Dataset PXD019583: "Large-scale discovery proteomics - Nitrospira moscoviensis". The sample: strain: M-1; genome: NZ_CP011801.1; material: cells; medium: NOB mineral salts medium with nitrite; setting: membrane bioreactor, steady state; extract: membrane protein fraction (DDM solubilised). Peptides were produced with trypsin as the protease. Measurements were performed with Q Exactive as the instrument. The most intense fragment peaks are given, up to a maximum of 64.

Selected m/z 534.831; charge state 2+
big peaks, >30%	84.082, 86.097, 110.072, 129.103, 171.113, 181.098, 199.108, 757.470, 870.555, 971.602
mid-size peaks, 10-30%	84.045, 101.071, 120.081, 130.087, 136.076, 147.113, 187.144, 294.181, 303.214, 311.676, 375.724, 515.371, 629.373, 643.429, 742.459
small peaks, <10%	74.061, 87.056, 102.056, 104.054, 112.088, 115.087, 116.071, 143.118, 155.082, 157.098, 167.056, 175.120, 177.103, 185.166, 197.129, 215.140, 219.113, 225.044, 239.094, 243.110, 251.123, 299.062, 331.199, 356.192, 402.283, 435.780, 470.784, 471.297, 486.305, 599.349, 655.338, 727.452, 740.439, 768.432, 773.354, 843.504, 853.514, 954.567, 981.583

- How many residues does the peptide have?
  Peptide length = 9 residues.

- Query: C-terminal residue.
  K, that is, lysine.

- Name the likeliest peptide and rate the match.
  1. PTINQLVRK (confidence 0.99)

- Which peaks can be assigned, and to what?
  86.10,immonium L/I
171.11,a2
199.11,b2
129.10,y1-H2O
757.47,y6
181.10,b2-H2O
84.08,immonium K-NH3
870.56,y7
971.60,y8
130.09,y1-NH3
147.11,y1
643.43,y5
187.14,int. TI-CO
303.21,y2
294.18,b3-H2O
84.05,immonium Q-NH3
515.37,y4
101.07,immonium Q
402.28,y3
74.06,immonium T
356.19,int. INQ
215.14,int. TI
486.31,y8 2+
740.44,y6-NH3
243.11,int. NQ
954.57,y8-NH3
112.09,immonium R-NH3
87.06,immonium N
197.13,int. TI-H2O
435.78,y7 2+